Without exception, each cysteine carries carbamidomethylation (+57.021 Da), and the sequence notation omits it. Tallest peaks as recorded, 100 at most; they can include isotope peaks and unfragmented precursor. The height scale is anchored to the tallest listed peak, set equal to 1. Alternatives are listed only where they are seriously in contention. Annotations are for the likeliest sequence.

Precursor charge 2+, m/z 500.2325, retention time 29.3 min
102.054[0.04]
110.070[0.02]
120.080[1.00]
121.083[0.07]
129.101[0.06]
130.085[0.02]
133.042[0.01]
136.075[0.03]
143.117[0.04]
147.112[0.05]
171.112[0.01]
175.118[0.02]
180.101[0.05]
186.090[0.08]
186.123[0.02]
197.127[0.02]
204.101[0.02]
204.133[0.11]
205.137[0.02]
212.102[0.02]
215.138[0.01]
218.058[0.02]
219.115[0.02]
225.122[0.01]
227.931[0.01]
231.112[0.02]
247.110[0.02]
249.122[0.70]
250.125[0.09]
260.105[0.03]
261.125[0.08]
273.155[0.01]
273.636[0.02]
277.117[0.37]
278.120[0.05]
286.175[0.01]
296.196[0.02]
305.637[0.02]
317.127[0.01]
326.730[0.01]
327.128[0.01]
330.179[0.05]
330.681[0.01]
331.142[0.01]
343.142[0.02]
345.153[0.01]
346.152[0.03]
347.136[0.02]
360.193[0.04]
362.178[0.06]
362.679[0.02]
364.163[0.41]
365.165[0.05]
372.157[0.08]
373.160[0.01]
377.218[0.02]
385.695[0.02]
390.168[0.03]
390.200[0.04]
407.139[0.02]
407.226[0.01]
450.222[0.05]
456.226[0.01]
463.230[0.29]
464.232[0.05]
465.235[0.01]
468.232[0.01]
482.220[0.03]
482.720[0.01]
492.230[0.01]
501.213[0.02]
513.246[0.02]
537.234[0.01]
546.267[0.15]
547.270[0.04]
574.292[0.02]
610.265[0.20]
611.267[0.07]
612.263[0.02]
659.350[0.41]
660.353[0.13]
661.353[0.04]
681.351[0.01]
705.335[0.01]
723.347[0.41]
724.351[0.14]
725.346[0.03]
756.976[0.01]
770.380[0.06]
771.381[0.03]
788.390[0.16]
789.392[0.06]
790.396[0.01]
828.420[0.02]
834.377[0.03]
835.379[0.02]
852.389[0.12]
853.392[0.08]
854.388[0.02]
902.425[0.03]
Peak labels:
y1: 147.112
y2: 204.133
y3: 364.163
y4: 463.230
y5: 610.265
y5^2: 305.637
y6: 723.347
y6^2: 362.178
y7: 852.389
b2: 277.117
b3: 390.200
b4: 537.234
y1-H2O: 129.101
y1-NH3: 130.085
y2-H2O: 186.123
y3-H2O: 346.152
y3-NH3: 347.136
y5-CH4SO: 546.267
y5-CH4SO^2: 273.636
y6-CH4SO: 659.350
y6-CH4SO^2: 330.179
y7-CH4SO: 788.390
y7-H2O: 834.377
a2: 249.122
parent-CH4SO^2: 468.232
internal CG: 218.058
internal M[+15.9949]V-CO: 219.115
internal M[+15.9949]V: 247.110
internal VC: 260.105
internal LM[+15.9949]: 261.125
internal VCG: 317.127
internal LM[+15.9949]V: 360.193
internal ELM[+15.9949]-H2O: 372.157
internal ELM[+15.9949]: 390.168
internal M[+15.9949]VC: 407.139
Imm-E: 102.054
Imm-F: 120.080
Imm-C(cam): 133.042
Imm-F+i: 121.083
y2+i: 205.137
a2+i: 250.125
b2+i: 278.120
y6-CH4SO^2+i: 330.681
y6^2+i: 362.679
y3+i: 365.165
internal ELM[+15.9949]-H2O+i: 373.160
y4+i: 464.232
y4+2i: 465.235
y5-CH4SO+i: 547.270
y5+i: 611.267
y6-CH4SO+i: 660.353
y6-CH4SO+2i: 661.353
y6+i: 724.351
y7-CH4SO+i: 789.392
y7-CH4SO+2i: 790.396
y7-H2O+i: 835.379
y7+i: 853.392
y7+2i: 854.388
Shortlist:
* FELM[+15.9949]VCGK - 0.99
Modifications: oxidation on M4; Elemental formula: C43H70N10O13S2; Calculated mass: 998.4565 Da; Intensity explained: 87%; Cleavages seen: 7 of 7; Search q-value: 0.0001; Protein match: Lysine--tRNA ligase (lysS, A5FIL3); Protein positions: 406-413; Protein's organism: Flavobacterium johnsoniae; Observed mass: 998.450 Da; Order not fixed by the main ion series: none

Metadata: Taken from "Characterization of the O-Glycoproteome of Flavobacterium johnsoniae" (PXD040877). Material from Flavobacterium johnsoniae UW101 was analysed. Sample details: strain: UW101; material: soluble fraction; extract: SDS-PAGE gel bands, trypsin digest. enzyme=trypsin. Note that the instrument was Orbitrap Fusion Lumos.